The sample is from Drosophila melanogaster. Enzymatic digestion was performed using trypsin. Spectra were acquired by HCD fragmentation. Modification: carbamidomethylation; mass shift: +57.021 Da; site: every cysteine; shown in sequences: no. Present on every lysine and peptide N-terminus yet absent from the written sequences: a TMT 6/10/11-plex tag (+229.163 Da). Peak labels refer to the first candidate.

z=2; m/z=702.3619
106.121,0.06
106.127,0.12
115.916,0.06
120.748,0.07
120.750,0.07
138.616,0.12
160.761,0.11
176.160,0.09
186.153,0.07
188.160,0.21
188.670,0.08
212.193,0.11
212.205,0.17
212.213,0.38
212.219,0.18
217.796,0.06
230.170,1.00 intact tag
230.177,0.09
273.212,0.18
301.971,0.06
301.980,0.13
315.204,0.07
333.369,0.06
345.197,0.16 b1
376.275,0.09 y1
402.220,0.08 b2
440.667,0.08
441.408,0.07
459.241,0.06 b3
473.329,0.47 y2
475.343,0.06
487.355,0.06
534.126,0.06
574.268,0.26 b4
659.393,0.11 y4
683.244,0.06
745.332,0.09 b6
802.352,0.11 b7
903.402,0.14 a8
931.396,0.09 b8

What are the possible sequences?
DGGDGNGEPK
Confidence in the match: very high, 99%

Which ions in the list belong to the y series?
y1, y2 and y4.

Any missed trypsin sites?
No, none.